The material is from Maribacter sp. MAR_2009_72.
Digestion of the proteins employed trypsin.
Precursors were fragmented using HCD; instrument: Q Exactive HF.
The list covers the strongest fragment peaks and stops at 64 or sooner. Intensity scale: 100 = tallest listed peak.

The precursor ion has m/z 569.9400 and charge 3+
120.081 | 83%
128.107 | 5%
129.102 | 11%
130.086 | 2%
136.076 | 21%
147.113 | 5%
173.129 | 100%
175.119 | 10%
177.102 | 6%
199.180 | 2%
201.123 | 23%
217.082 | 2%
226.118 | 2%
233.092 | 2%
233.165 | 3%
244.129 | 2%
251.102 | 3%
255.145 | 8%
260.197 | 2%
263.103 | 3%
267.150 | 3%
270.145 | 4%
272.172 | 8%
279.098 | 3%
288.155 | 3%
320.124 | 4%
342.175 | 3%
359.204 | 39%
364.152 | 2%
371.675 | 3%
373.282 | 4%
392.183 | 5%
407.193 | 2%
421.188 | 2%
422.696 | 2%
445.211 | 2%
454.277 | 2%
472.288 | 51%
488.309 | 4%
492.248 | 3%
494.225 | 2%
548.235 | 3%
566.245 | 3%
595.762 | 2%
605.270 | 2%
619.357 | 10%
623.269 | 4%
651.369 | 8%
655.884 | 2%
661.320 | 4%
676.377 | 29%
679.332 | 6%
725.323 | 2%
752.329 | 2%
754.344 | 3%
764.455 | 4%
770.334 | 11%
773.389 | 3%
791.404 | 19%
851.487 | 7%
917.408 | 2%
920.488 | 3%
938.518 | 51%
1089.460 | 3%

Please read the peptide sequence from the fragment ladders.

The neutral mass calculated from the precursor m/z 569.9400 and charge 3+ is 1706.798 Da.

y ladder, starting at 19.018 for water plus a proton, read from the C-terminus:
y1 175.119: +156.101 = R
y2 272.172: +97.053 = P
y3 359.204: +87.032 = S
y4 472.288: +113.084 = L/I
y5 619.357: +147.069 = F
y6 676.377: +57.020 = G
y7 791.404: +115.027 = D
Beyond the last y ion, up to the whole peptide (MH+): 916.40 = an unassigned stretch

The b-ion series, read from the N-terminus, with a start of 1.007 (one proton):
b2 279.098: +278.091 = a gap that could be D + Y, or F + M, or M + M(+15.99)
b3 407.193: +128.095 = K
b4 494.225: +87.032 = S
b5 623.269: +129.044 = E
b6 770.334: +147.065 = F
b7 917.408: +147.074 = F
b9 1089.460: +172.052 = a gap that could be D + G

From these steps alone: (278.091 Da)KSEFFDGFLSPR. L stands for leucine or isoleucine, which have the same mass.

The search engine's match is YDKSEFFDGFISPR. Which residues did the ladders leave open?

278.091 Da is YD, whose residues add up to 278.090.
Whole peptide: calculated 1706.794 Da, measured 1706.798.

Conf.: confident
Explained peaks:
120.081,imm(F)
472.288,y4
359.204,y3
676.377,y6
136.076,imm(Y)
791.404,y7
770.334,b6
619.357,y5
175.119,y1
272.172,y2
255.145,y2-NH3
320.124,int. FDG
623.269,b5
773.389,y7-H2O
342.175,y3-NH3
263.103,int. FD
279.098,b2
1089.460,b9
492.248,int. KSEF
251.102,a2
217.082,int. SE
407.193,b3
917.408,b7
364.152,int. SEF
244.129,int. DK
454.277,y4-H2O
752.329,b6-H2O
494.225,b4
Likely interfering peptide: TVSSLYDLIK/2 at m/z 569.82, with y1 147.113, b2 201.123, y2 260.197, b3 288.155, y3 373.282, y4 488.309, y5 651.369, y6 764.455, y7 851.487, y8 938.518